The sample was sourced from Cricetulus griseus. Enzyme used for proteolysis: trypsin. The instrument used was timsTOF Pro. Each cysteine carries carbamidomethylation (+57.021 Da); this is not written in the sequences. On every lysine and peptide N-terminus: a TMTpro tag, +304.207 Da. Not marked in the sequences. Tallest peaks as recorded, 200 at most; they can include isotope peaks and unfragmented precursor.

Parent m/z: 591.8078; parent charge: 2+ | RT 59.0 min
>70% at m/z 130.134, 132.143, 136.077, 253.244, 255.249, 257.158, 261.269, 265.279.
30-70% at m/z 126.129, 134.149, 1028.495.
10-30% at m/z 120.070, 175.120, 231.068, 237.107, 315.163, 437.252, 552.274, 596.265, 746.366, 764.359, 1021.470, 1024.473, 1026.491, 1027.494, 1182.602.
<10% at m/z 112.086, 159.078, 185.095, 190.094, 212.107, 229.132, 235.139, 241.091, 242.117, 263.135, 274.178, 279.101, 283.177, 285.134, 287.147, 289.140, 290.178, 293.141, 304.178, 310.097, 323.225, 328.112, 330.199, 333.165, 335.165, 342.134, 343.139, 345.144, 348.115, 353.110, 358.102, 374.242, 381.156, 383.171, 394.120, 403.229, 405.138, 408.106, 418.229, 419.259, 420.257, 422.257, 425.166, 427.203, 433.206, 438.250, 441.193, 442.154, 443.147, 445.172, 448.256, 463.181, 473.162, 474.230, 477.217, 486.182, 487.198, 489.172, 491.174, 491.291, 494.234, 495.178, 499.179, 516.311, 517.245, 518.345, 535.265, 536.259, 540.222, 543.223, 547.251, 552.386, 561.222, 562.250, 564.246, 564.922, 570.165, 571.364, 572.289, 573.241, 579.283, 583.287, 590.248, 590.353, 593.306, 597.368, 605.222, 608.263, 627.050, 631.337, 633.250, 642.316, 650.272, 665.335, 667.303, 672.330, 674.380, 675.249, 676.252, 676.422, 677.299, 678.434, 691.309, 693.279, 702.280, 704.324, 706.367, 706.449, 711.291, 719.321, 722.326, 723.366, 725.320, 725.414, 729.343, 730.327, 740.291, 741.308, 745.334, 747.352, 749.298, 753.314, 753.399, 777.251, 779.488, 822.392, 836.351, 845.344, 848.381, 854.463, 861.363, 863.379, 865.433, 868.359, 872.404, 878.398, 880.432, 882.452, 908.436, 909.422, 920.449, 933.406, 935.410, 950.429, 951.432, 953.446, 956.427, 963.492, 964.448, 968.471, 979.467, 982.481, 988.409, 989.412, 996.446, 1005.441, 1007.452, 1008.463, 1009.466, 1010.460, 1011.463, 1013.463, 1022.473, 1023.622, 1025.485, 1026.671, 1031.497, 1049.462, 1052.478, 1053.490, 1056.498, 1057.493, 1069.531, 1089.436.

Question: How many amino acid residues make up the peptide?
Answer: 7 residues in total.

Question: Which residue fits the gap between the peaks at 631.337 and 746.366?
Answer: gap=115.029; residue=aspartate (D); residue mass=115.027

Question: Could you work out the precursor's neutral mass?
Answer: 1181.601 Da, from (m/z − 1.00728) × 2.

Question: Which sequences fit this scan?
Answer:
* NPDDYVR (confidence 95%)

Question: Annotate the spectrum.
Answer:
112.09,imm R-NH3
126.13,tag reporter
130.13,tag reporter
132.14,tag reporter
134.15,tag reporter
136.08,imm Y
175.12,y1
257.16,y2-NH3
328.11,internal-PDD
419.26,b1
437.25,y3
516.31,b2
552.27,y4
583.29,precursor-NH3++
590.25,internal-PDDYV
631.34,b3
650.27,y5-NH3
667.30,y5
729.34,b4-NH3
746.37,b4
764.36,y6
909.42,b5

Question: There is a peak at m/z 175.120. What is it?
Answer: m/z 175.120 = y1; the last residue (R), charge 1+.

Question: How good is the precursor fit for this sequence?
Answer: Against the calculated m/z of 591.8073, the error is +0.8 ppm.

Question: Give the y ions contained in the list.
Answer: y1, y3, y4, y5 and y6.

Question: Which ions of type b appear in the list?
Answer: b1, b2, b3, b4 and b5.